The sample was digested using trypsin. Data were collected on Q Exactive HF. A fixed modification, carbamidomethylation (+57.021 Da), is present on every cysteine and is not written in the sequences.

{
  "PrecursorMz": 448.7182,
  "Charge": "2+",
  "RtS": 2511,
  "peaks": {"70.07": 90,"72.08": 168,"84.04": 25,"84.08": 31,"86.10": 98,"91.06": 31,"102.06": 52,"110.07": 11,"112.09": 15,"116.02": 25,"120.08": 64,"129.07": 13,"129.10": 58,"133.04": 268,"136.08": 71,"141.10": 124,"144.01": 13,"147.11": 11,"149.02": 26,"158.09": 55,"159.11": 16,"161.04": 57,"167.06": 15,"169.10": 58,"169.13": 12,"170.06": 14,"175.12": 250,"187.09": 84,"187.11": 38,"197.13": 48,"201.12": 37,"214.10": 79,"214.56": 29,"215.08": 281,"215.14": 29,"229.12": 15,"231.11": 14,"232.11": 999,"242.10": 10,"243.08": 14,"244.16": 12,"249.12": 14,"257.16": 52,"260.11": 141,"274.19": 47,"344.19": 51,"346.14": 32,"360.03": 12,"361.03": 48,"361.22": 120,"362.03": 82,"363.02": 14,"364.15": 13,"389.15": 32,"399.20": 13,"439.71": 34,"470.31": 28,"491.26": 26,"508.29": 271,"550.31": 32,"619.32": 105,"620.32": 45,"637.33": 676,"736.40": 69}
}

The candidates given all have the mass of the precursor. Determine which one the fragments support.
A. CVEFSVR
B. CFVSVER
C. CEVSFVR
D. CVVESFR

The answer is CVEFSVR, option A.

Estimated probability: 99%
Fragment ions:
175.12 → y1
274.19 → y2
361.22 → y3
508.29 → y4
637.33 → y5
736.40 → y6
260.11 → b2
389.15 → b3
158.09 → y1-NH3
257.16 → y2-NH3
344.19 → y3-NH3
491.26 → y4-NH3
619.32 → y5-H2O
242.10 → b2-H2O
133.04 → a1
232.11 → a2
439.71 → precursor-H2O++
159.11 → SV-CO internal
169.10 → SV-H2O internal
187.11 → SV internal
201.12 → VE-CO internal
229.12 → VE internal
346.14 → EFS-H2O internal
364.15 → EFS internal
72.08 → immonium V
84.04 → immonium E-H2O
102.06 → immonium E
112.09 → immonium R-NH3
120.08 → immonium F